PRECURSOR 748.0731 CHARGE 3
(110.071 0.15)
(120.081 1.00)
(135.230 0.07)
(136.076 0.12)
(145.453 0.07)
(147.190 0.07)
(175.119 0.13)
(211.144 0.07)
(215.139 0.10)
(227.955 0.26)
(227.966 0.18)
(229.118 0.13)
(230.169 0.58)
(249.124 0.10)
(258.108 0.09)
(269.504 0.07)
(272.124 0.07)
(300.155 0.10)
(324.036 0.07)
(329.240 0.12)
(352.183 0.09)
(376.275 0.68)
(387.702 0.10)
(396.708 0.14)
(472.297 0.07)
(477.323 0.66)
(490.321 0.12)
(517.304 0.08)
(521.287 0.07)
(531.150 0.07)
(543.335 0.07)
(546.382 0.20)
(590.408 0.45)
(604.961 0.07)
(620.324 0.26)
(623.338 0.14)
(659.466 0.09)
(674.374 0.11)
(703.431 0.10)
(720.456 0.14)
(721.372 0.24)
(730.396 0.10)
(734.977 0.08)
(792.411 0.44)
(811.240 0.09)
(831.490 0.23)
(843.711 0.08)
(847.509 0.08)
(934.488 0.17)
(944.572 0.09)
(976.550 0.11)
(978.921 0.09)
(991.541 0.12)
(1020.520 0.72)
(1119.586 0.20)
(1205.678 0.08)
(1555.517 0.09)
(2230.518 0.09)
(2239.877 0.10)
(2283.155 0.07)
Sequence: (tmt)-NFETALDVFEQEITK(tmt) (very strong, 99%)
Modified residues: a TMT 6/10/11-plex tag on the N-terminus and a TMT 6/10/11-plex tag on K15
Calculated mass: 2241.1935 Da
Precursor mass error: +1.8 ppm
Source protein: LD27185p (GstO2, Q7K206)
Protein positions: 163-177
Measured neutral mass: 2241.197 Da
Peak identities: y1+ at 376.28, y2+ at 477.32, y3+ at 590.41, y5+ at 847.51, y6+ at 976.55, b3+ at 620.32, b4+ at 721.37, b5+ at 792.41, b7+ at 1020.52, b8+ at 1119.59, int. IT at 215.14, int. LD at 229.12, int. EQ at 258.11, int. ALD at 300.16, imm(F) at 120.08, whole tag at 230.17

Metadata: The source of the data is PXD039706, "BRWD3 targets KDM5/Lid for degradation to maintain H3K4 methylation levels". Sample species: Drosophila melanogaster. Recorded for this sample: material: embryos; time: 18-24 h after egg laying; extract: anti-HA immunoprecipitation; mixed conditions: BRWD3-HA IP and Oregon-R control IP, 3 replicates each. Digest: trypsin. Mass spectrometer Orbitrap Fusion, fragmentation HCD.